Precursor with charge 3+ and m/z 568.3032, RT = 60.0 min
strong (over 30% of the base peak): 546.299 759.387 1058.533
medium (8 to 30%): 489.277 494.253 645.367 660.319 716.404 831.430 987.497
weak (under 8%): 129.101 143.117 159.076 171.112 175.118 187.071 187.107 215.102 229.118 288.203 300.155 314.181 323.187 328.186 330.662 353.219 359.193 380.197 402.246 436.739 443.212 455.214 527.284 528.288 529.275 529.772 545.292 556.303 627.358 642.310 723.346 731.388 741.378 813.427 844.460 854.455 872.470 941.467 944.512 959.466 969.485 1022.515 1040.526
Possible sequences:
- KTESVDVLDAVGSNIR | 0.99
Monoisotopic mass: 1701.8897 Da | Mass error: -1.1 ppm | Share of listed intensity explained: 96% | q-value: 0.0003 | Measured neutral mass: 1701.888 Da
Labelled peaks: 143.117: int. AV-CO | 159.076: int. DA-CO | 171.112: int. AV | 175.118: y1 | 187.071: int. DA | 187.107: int. SV | 215.102: b4-NH3²⁺ | 229.118: int. LD | 288.203: y2 | 300.155: int. LDA | 314.181: y6-H2O²⁺ | 323.187: y6²⁺ | 328.186: int. DVL | 330.662: b6²⁺ | 359.193: b3 | 380.197: b7²⁺ | 402.246: y3 | 436.739: b8²⁺ | 443.212: int. DVLD | 489.277: y4 | 494.253: b9²⁺ | 527.284: b5-H2O | 528.288: y5-H2O | 529.275: y5-NH3 | 529.772: b10²⁺ | 545.292: b5 | 546.299: y5 | 627.358: y6-H2O | 642.310: b6-H2O | 645.367: y6 | 660.319: b6 | 716.404: y7 | 731.388: a7 | 741.378: b7-H2O | 759.387: b7 | 813.427: y8-H2O | 831.430: y8 | 854.455: b8-H2O | 872.470: b8 | 944.512: y9 | 969.485: b9-H2O | 987.497: b9 | 1040.526: b10-H2O | 1058.533: b10

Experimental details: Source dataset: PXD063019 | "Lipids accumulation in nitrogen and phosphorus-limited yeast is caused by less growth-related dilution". Species in the dataset: Yarrowia lipolytica and Rhodotorula toruloides. Conditions of this sample: strain: IFO0880; material: cells; method: label-free data-dependent acquisition, Orbitrap Fusion Lumos. The sample was digested using trypsin. The method of fragmentation was HCD.